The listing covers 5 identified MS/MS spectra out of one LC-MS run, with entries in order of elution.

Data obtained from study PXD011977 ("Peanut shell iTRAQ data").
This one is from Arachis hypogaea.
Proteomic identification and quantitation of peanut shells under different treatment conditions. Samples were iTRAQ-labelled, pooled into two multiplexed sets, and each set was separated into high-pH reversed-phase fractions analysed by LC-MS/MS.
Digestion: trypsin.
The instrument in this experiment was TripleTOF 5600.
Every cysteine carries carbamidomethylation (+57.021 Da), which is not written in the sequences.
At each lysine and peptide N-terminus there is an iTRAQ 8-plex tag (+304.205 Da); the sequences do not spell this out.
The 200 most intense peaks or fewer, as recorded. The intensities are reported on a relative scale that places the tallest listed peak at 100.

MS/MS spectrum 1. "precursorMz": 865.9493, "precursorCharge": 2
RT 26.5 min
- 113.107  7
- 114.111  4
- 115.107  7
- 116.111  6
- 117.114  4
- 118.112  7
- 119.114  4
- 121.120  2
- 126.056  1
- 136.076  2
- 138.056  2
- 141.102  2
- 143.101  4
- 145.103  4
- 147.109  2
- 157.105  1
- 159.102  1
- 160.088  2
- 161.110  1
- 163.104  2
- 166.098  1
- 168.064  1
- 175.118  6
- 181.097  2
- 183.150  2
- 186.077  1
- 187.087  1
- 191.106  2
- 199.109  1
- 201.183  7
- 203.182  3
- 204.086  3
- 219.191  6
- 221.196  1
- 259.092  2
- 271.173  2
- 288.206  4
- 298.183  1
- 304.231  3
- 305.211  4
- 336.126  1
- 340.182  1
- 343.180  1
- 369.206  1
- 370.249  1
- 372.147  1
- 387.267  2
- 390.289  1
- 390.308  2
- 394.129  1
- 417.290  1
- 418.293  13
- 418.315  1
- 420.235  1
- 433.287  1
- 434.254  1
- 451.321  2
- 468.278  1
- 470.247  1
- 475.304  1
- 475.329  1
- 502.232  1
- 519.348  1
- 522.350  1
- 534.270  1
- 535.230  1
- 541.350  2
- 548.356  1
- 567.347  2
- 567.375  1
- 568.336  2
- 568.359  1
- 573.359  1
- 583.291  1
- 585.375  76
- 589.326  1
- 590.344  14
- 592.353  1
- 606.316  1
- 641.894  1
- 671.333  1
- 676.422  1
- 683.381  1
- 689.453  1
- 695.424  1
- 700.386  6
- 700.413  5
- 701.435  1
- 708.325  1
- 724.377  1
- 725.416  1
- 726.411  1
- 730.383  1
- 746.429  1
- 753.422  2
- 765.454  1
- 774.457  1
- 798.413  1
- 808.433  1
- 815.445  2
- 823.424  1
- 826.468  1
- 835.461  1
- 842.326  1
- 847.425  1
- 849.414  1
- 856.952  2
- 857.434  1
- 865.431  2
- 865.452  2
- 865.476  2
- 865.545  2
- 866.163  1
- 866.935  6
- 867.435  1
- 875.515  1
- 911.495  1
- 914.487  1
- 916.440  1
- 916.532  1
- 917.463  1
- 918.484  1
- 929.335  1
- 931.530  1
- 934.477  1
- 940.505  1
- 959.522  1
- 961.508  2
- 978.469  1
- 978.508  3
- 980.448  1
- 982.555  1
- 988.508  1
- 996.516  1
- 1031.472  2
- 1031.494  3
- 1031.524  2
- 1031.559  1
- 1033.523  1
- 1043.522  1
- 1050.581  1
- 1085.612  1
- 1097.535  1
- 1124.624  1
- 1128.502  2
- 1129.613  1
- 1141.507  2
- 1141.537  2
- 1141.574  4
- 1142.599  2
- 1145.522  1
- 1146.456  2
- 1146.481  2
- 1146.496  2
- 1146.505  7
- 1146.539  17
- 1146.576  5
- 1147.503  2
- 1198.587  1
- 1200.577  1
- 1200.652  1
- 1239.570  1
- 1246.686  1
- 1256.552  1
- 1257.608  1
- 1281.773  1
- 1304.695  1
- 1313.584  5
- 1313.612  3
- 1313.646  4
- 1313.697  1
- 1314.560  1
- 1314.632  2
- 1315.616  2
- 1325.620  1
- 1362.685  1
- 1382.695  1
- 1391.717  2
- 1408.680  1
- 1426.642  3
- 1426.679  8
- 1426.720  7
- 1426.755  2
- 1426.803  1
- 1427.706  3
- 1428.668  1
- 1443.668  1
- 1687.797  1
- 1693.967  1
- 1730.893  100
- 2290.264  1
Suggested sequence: LGDYYDDPTVLR (confident)
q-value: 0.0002
Taxon: Arachis hypogaea
Fragment ions: 175.118 y1; 288.206 y2; 387.267 y3; 585.375 y5; 700.386 y6; 978.508 y8; 1141.537 y9; 1313.612 y11; 418.293 b1; 590.344 b3; 753.422 b4; 1031.494 b6; 1146.539 b7; 1443.668 b10; 271.173 y2-17; 370.249 y3-17; 568.336 y5-17; 683.381 y6-17; 798.413 y7-17; 1239.570 y10-17; 1128.502 b7-18; 390.308 a1; 725.416 a4; 856.952 prec-18^2; 857.434 prec-17^2; 1730.893 prec; 136.076 imm. Y; 305.211 whole tag; 113.107 tag reporter; 114.111 tag reporter; 115.107 tag reporter; 116.111 tag reporter; 117.114 tag reporter; 118.112 tag reporter; 119.114 tag reporter; 121.120 tag reporter

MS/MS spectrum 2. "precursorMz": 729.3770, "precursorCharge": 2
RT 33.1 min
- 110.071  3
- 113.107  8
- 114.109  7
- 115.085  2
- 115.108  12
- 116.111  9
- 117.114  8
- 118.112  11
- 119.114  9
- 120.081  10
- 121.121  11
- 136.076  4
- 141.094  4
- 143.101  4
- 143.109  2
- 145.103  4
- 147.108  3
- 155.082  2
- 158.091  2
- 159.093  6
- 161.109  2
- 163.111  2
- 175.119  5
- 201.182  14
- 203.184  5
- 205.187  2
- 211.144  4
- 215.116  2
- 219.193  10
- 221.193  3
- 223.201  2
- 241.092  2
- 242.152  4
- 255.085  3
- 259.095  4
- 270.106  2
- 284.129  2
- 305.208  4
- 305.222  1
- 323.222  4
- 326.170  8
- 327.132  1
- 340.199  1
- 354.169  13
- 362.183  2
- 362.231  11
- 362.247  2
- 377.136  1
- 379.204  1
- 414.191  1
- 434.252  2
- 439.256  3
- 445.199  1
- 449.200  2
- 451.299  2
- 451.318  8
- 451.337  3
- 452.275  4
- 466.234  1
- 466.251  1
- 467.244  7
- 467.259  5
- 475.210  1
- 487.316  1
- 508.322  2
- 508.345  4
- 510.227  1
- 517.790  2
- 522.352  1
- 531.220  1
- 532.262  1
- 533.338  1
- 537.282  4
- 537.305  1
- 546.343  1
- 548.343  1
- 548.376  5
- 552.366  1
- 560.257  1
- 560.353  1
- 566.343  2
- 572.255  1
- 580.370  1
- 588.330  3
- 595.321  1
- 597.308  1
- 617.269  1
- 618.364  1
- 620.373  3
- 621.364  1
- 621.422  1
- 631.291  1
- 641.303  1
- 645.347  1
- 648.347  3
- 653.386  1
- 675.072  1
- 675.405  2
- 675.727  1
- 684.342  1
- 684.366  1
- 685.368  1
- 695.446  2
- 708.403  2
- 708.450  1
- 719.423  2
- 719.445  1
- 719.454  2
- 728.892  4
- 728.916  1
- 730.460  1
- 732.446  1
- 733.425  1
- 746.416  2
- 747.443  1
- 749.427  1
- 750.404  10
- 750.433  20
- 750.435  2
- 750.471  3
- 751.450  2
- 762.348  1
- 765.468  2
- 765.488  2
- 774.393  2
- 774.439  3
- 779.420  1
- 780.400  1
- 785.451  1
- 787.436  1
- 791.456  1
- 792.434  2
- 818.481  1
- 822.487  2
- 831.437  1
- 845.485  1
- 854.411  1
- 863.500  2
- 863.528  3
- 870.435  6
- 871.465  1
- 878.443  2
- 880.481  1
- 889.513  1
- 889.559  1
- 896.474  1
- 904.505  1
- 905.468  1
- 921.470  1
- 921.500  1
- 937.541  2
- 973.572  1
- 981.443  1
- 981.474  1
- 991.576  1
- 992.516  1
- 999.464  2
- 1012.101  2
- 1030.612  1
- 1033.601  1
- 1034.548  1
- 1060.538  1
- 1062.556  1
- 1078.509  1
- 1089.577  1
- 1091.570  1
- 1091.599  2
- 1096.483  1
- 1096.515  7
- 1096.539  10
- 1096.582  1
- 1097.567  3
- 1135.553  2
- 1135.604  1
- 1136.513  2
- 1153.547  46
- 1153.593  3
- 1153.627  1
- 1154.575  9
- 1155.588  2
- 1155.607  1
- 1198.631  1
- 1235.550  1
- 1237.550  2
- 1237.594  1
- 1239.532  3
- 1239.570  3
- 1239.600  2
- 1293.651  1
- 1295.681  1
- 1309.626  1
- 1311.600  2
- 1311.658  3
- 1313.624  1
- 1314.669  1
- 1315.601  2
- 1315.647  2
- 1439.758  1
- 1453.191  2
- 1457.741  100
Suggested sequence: GPEWFASFGR (fairly confident)
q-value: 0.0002
Taxon: Arachis hypogaea
Fragment ions: 175.119 y1; 379.204 y3; 466.234 y4; 537.282 y5; 684.342 y6; 870.435 y7; 999.464 y8; 1096.515 y9; 362.231 b1; 588.330 b3; 774.393 b4; 921.470 b5; 992.516 b6; 158.091 y1-17; 215.116 y2-17; 362.183 y3-17; 981.443 y8-18; 1078.509 y9-18; 746.416 a4; 1457.741 prec; 159.093 imm. W; 113.107 tag reporter; 114.109 tag reporter; 115.108 tag reporter; 116.111 tag reporter; 117.114 tag reporter; 118.112 tag reporter; 119.114 tag reporter; 121.121 tag reporter

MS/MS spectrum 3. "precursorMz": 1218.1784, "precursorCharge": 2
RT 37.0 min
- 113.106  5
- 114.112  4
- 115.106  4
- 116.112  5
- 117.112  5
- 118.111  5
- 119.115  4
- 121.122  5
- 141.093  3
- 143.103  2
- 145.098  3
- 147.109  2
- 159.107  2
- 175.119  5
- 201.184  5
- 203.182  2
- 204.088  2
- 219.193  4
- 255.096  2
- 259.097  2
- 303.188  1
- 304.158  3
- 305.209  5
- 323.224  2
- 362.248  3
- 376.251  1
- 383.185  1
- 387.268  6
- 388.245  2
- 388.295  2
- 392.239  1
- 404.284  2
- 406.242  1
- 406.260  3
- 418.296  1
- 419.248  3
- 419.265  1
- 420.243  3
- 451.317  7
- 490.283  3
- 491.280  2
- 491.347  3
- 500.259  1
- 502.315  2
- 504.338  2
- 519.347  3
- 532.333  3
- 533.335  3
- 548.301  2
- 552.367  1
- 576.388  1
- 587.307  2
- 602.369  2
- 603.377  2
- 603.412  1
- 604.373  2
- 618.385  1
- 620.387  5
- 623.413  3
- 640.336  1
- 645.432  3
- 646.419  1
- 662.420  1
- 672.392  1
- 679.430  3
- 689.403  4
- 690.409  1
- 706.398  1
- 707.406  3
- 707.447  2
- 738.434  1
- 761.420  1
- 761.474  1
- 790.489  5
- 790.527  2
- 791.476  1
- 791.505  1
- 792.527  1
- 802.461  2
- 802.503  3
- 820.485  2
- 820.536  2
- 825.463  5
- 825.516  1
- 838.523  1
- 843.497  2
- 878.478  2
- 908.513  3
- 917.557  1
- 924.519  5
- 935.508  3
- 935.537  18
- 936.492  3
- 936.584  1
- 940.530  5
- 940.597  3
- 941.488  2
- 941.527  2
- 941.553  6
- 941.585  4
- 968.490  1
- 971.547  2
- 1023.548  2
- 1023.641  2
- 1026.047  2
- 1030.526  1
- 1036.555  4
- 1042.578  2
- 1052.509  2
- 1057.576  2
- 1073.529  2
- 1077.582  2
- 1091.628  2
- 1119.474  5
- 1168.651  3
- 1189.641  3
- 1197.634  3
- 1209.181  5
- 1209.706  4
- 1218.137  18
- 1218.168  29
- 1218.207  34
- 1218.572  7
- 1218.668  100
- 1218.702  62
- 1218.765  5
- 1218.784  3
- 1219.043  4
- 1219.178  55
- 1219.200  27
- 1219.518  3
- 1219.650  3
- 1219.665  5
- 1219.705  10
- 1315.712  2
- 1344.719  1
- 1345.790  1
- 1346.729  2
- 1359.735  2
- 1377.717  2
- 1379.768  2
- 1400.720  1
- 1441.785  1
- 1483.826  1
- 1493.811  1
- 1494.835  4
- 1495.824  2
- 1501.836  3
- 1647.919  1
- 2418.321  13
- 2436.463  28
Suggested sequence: NALSAFQQTFVVSDATK (fairly confident)
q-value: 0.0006
Taxon: Arachis hypogaea
Fragment ions: 451.317 y1; 552.367 y2; 623.413 y3; 738.434 y4; 825.463 y5; 924.519 y6; 419.248 b1; 490.283 b2; 603.377 b3; 908.513 b6; 1036.555 b7; 672.392 b4-18; 1493.811 b11-18; 1209.181 prec-18^2; 1218.168 prec^2; 113.106 tag reporter; 114.112 tag reporter; 115.106 tag reporter; 116.112 tag reporter; 117.112 tag reporter; 118.111 tag reporter; 119.115 tag reporter; 121.122 tag reporter

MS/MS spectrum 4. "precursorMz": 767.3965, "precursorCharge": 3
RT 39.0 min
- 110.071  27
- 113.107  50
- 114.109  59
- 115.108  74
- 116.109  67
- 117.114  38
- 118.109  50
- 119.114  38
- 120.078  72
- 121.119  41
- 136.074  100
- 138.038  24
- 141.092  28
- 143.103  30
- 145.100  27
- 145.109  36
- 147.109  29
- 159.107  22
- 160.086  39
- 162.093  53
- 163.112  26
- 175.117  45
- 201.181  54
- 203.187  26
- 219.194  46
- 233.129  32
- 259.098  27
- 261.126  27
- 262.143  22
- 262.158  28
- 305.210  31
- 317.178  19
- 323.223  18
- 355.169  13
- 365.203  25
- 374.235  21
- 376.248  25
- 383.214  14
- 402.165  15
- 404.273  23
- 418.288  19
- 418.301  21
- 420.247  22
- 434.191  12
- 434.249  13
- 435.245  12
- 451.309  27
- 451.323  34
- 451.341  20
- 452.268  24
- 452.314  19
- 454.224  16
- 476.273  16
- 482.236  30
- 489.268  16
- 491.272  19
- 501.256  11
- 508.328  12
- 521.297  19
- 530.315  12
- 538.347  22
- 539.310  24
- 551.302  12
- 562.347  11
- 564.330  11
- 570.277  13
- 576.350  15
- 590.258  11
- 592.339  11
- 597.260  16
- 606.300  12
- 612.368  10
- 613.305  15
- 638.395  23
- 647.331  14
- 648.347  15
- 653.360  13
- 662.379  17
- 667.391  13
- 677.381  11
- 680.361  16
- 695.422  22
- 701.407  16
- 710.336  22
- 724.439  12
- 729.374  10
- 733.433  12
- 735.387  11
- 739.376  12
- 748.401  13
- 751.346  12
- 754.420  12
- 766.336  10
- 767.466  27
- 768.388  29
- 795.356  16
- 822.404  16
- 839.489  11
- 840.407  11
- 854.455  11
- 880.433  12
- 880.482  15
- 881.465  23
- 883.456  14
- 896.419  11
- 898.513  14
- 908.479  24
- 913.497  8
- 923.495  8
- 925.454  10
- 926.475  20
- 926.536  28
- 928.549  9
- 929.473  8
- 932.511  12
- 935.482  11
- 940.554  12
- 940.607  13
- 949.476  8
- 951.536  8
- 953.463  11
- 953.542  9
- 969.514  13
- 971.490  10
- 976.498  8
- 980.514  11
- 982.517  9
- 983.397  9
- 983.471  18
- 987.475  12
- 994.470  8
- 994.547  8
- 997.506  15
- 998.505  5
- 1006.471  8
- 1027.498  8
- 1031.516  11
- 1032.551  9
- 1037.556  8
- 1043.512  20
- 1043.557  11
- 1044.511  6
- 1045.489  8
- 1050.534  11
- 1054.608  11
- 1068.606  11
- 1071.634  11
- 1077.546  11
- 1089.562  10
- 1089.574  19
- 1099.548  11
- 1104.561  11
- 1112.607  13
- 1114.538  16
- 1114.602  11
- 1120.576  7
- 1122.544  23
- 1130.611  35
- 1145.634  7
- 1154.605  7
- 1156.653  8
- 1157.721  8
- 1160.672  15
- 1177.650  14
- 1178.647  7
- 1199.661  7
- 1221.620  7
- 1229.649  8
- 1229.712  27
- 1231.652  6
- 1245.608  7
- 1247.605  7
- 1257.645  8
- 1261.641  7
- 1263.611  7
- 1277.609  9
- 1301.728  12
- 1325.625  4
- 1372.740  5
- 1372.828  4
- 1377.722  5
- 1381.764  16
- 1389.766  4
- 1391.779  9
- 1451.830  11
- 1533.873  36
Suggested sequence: FSVGSGSPYAYGILDSGYR (fairly confident)
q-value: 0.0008
Fragment ions: 175.117 y1; 482.236 y4; 597.260 y5; 710.336 y6; 880.433 y8; 1043.512 y9; 1114.538 y10; 1277.609 y11; 539.310 b2; 926.475 b7; 1257.645 b10; 751.346 y14-17^2; 521.297 b2-18; 677.381 b4-18; 908.479 b7-18; 136.074 imm. Y; 305.210 whole tag; 113.107 tag reporter; 114.109 tag reporter; 115.108 tag reporter; 116.109 tag reporter; 117.114 tag reporter; 118.109 tag reporter; 119.114 tag reporter; 121.119 tag reporter; 1044.511 y9 M+1

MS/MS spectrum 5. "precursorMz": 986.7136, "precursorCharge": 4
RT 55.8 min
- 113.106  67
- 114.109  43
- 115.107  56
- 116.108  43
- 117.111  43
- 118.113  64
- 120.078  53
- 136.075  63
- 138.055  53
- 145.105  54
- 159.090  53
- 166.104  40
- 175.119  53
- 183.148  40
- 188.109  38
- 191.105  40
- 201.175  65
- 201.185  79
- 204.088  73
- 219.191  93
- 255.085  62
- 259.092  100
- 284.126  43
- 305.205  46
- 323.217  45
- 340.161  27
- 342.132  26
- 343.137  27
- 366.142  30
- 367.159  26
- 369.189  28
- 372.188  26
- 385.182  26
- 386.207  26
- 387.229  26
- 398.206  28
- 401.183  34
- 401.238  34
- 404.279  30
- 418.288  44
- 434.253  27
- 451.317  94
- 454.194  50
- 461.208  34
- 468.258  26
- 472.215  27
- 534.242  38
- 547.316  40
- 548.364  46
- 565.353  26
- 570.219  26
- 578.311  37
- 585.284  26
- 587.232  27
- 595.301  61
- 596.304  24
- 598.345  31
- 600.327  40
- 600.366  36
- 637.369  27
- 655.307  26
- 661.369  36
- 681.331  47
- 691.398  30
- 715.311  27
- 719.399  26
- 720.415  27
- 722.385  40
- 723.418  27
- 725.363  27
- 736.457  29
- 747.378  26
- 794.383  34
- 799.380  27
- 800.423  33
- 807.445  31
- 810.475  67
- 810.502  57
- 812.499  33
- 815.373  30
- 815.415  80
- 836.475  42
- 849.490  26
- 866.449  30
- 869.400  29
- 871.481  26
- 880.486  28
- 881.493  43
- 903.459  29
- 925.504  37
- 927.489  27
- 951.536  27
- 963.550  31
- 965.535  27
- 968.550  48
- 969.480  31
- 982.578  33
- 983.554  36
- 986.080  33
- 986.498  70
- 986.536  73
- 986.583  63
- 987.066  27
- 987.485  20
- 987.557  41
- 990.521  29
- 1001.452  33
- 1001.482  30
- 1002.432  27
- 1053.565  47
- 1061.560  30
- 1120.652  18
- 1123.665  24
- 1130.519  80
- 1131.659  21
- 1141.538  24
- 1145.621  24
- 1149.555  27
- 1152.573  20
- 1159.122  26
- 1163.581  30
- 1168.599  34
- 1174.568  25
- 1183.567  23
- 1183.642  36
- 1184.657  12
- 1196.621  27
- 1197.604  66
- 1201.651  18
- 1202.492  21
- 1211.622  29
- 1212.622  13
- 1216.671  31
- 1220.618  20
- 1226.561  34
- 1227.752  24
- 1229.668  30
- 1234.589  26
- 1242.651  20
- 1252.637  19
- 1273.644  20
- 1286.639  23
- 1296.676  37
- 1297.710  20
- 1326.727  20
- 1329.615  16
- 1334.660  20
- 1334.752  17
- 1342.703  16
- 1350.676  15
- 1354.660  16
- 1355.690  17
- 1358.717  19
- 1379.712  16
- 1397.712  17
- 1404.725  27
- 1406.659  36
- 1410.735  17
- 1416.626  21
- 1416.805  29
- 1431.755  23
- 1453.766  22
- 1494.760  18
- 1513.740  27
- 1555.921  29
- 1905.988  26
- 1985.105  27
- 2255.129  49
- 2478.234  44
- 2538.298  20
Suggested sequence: ELAAFFGQTSHETTGGTTNAPDEFEWGYCFLR (fairly confident)
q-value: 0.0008
Taxon: Arachis hypogaea
Fragment ions: 175.119 y1; 595.301 y4; 815.373 y6; 1001.452 y7; 1130.519 y8; 434.253 b1; 836.475 b5; 983.554 b6; 747.378 b11^2; 2255.129 b19; 1163.581 b20^2; 600.366 b3-18; 965.535 b6-18; 1252.637 b9-17; 136.075 imm. Y; 159.090 imm. W; 113.106 tag reporter; 114.109 tag reporter; 115.107 tag reporter; 116.108 tag reporter; 117.111 tag reporter; 118.113 tag reporter; 596.304 y4 M+1